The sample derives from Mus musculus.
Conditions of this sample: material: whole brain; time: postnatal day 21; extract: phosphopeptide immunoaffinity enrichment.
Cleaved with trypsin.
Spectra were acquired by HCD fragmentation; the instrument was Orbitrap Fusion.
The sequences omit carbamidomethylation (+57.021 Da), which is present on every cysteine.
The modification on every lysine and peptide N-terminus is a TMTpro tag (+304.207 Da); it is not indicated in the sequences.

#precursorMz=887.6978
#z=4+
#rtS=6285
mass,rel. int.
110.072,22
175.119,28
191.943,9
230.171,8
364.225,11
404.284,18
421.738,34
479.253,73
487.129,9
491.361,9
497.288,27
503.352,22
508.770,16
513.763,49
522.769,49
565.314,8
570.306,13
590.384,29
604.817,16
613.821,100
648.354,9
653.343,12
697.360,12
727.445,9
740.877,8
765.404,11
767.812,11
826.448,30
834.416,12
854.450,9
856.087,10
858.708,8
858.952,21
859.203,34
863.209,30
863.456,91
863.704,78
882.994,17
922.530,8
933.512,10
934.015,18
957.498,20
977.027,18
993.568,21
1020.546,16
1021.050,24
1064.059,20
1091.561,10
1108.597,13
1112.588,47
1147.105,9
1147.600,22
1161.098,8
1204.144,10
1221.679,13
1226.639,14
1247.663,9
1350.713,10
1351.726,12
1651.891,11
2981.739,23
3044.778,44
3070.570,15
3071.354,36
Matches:
* VVSHDDSLS(ph)PSSSTLSTLELDAAEKDR: 0.55
* VVSHDDS(ph)LSPSSSTLSTLELDAAEKDR: 0.45
The peaks do not settle the modification site.
Organism: Mus musculus; Measured neutral mass: 3546.762 Da
Identified fragments, assuming the first: H immonium at 110.072, y1 at 175.119, b4++ at 364.225, b1 at 404.284, b5++ at 421.738, b6++ at 479.253, y6++ at 497.288, b2 at 503.352, b7-H2O++ at 513.763, b7++ at 522.769, b8-H2O++ at 570.306, b3 at 590.384, b9-H3PO4++ at 613.821, b4 at 727.445, y12++ at 826.448, p-H3PO4++++ at 863.209, p-H3PO4++++ M+1 at 863.456, p-H3PO4++++ M+2 at 863.704, y13++ at 882.994, y5 at 922.530, y14++ at 933.512, y14++ M+1 at 934.015, b6 at 957.498, y15++ at 977.027, y6 at 993.568, y16++ at 1020.546, y16++ M+1 at 1021.050, y17++ at 1064.059, y7-NH3 at 1091.561, y7 at 1108.597, y18++ at 1112.588, y19-H3PO4++ at 1147.105, y19-H3PO4++ M+1 at 1147.600, y8 at 1221.679, b9-H3PO4 at 1226.639, y9 at 1350.713, y9 M+1 at 1351.726, y12 at 1651.891